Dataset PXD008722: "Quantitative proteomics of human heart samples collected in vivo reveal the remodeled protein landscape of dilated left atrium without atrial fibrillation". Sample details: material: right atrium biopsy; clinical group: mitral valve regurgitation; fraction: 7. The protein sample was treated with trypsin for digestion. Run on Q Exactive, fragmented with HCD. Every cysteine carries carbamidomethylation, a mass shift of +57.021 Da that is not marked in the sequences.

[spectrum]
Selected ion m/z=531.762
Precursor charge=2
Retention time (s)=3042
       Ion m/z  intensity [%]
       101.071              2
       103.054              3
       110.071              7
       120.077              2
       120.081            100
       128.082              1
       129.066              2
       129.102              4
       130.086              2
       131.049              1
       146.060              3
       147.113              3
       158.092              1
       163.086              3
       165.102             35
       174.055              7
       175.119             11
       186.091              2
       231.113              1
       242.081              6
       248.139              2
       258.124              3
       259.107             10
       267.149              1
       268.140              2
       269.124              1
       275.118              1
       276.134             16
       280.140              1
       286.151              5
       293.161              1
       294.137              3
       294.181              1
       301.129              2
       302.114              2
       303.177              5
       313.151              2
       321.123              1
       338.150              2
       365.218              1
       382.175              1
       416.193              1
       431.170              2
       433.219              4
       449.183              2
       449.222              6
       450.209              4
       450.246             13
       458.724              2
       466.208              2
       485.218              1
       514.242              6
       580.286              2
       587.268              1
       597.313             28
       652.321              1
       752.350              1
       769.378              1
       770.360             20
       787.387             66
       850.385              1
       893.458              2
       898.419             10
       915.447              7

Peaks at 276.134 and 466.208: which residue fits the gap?
The spacing comes out at 190.074. That corresponds to tryptophan (W) with oxidation to kynurenine, residue mass 190.074.

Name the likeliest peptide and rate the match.
FQW[Trp->Kynurenin]FFQR
Chance of being right: 90%

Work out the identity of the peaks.
immonium F = 120.081, y(5) = 787.387, y(4) = 597.313, y(5)-NH3 = 770.360, b(2) = 276.134, y(3) = 450.246, y(1) = 175.119, y(6)-NH3 = 898.419, b(2)-NH3 = 259.107, y(6) = 915.447, y(2) = 303.177, y(2)-NH3 = 286.151, y(3)-NH3 = 433.219, b(2)-H2O = 258.124, y(4)-NH3 = 580.286, a(2) = 248.139, immonium Q = 101.071, b(3) = 466.208, internal W[Trp->Kynurenin]F = 338.150, b(3)-NH3 = 449.183, internal W[Trp->Kynurenin]FF = 485.218, y(1)-NH3 = 158.092

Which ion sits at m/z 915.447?
The peak at m/z 915.447 is the ion y(6), which here means the last 6 residues (QWFFQR), charge 1+.

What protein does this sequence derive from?
Myomesin-3 (MYOM3, Q5VTT5), residues 1151 to 1157.

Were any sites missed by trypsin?
No missed sites.

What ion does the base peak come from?
The peak at m/z 120.081 is immonium F: the immonium ion of phenylalanine.